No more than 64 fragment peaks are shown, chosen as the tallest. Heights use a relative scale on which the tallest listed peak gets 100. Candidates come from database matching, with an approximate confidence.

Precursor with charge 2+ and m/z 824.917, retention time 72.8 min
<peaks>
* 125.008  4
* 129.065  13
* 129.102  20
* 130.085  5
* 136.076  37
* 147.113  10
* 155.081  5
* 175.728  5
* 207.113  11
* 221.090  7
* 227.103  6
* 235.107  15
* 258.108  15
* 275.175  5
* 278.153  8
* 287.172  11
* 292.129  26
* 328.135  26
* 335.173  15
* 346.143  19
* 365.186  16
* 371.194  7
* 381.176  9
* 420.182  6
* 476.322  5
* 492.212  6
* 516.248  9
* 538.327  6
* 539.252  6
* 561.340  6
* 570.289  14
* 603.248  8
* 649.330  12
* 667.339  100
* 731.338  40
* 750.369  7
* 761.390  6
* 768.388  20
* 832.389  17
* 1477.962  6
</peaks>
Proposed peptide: AYGAELVLTP[+15.9949]GPEGMK - 85%; or AYGAELVLTPGP[+15.9949]EGMK - 5%; or AYGAELVLTPGPEGM[+15.9949]K - 5%
Same sequence; the site is what is uncertain.
Modified residues: oxidation on P10; Calculated monoisotopic mass: 1647.8178 Da; Intensity explained: 41%; Residues the ladder does not order: A1-Y2, A4-E5, L6-L8, P10-E13
Ion assignments for the first candidate: y1-H2O (129.102); y1-NH3 (130.085); imm. Y (136.076); y1 (147.113); a2 (207.113); b2 (235.107); internal GAE (258.108); y2 (278.153); b3 (292.129); y3 (335.173); internal GAEL (371.194); b5 (492.212); y7 (731.338); y8 (832.389)

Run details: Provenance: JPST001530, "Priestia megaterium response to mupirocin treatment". Derived from Priestia megaterium NBRC 15308 = ATCC 14581. Conditions of this sample: strain: NBRC 15308 (ATCC 14581). Peptides were generated by digestion with trypsin. Instrument | Q Exactive.